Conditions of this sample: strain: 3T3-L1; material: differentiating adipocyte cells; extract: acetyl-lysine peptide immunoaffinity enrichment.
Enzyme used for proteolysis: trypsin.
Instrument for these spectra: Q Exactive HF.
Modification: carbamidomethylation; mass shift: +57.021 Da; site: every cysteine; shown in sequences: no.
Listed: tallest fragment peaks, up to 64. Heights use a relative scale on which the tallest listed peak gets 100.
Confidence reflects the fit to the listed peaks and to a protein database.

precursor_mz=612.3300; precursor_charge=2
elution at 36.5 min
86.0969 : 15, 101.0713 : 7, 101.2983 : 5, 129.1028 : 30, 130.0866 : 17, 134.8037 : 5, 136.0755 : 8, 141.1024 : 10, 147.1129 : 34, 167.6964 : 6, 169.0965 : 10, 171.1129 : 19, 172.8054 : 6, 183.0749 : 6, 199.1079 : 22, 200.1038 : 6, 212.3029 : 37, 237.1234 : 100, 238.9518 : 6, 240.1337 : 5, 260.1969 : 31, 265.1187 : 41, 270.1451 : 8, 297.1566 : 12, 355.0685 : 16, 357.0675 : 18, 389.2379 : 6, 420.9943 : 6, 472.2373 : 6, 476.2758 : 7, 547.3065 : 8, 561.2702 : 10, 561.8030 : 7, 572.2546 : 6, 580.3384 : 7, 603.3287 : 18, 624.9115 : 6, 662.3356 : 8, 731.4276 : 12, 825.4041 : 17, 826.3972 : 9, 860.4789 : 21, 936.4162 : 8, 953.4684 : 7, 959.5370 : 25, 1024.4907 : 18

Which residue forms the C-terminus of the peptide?
Lysine, symbol K.

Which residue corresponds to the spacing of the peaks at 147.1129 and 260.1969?
That is a gap of 113.0840, so it matches leucine or isoleucine (L/I) (residue mass 113.0841).

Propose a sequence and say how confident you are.
  TYVEKVDELK [0.99]

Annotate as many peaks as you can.
L/I immonium = 86.0969; y1-H2O = 129.1028; y1-NH3 = 130.0866; Y immonium = 136.0755; y1 = 147.1129; a2 = 237.1234; y2 = 260.1969; b2 = 265.1187; y3 = 389.2379; EKVD internal = 472.2373; y9++ = 561.8030; y5 = 603.3287; y6 = 731.4276; y7 = 860.4789; y8 = 959.5370
Further peaks fit a co-eluting peptide: TPAQYDASELK (2+, m/z 611.80): b2 = 199.1079; b3 = 270.1451; y5 = 547.3065; y6 = 662.3356; y9 = 1024.4907